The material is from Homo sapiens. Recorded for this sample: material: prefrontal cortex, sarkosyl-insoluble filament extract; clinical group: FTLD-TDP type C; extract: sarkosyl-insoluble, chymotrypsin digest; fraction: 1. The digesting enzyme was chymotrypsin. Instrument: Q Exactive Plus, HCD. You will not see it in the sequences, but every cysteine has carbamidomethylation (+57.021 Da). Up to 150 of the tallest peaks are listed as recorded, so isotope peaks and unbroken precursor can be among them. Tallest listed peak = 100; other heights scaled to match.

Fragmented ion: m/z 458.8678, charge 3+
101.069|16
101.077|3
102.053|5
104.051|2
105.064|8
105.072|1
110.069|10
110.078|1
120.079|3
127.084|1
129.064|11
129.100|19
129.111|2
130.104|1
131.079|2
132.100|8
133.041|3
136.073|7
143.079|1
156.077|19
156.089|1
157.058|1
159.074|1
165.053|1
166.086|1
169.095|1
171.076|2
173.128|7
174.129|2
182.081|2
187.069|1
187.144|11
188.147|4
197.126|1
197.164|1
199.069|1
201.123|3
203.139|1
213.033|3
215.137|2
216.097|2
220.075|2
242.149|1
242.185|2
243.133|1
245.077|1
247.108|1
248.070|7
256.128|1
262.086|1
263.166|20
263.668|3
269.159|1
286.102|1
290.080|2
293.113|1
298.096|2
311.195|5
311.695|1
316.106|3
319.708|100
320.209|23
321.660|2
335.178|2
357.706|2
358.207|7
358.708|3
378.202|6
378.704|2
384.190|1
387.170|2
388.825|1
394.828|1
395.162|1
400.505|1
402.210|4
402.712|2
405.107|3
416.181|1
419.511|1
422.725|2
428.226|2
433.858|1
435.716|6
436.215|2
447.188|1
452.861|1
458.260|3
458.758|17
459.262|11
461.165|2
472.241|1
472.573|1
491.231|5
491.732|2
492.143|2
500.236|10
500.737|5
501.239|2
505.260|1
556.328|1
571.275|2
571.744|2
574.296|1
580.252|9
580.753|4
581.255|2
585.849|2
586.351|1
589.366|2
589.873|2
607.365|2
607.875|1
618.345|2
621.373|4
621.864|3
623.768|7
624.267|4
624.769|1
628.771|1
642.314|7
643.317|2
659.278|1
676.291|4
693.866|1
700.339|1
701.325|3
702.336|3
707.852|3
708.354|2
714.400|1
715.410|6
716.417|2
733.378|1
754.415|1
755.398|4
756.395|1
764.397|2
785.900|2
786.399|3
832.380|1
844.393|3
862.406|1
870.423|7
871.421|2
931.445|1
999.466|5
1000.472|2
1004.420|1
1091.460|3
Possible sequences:
- GASCEDIARVCH (high)
Modifications: only the fixed ones
Formula: C53H87N19O20S2
Calculated monoisotopic mass: 1373.5816 Da
Intensity explained: 29%
Cleavages seen: 9 of 11
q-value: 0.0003
Precursor neutral mass: 1373.582 Da
Peptide ends: one end was not made by the enzyme
Order taken from the database: G1-A2, R9-V10
Ion assignments: 101.069 is a2, 102.053 is immonium E, 110.069 is immonium H, 129.064 is b2, 156.077 is y1, 216.097 is b3, 298.096 is y2-H2O, 316.106 is y2, 321.660 is y5^2+, 378.202 is y6^2+, 378.704 is y6^2+ isotope, 387.170 is y9^3+, 405.107 is int. CED, 416.181 is y10^3+, 435.716 is y7^2+, 436.215 is y7^2+ isotope, 452.861 is precursor-H2O^3+, 491.231 is y8-H2O^2+, 491.732 is y8-H2O^2+ isotope, 500.236 is y8^2+, 500.737 is y8^2+ isotope, 501.239 is y8^2+ 2nd isotope, 571.275 is y4, 571.744 is y9-NH3^2+, 580.252 is y9^2+, 580.753 is y9^2+ isotope, 581.255 is y9^2+ 2nd isotope, 623.768 is y10^2+, 624.267 is y10^2+ isotope, 624.769 is y10^2+ 2nd isotope, 642.314 is y5, 643.317 is y5 isotope, 755.398 is y6, 756.395 is y6 isotope, 870.423 is y7, 871.421 is y7 isotope, 999.466 is y8, 1000.472 is y8 isotope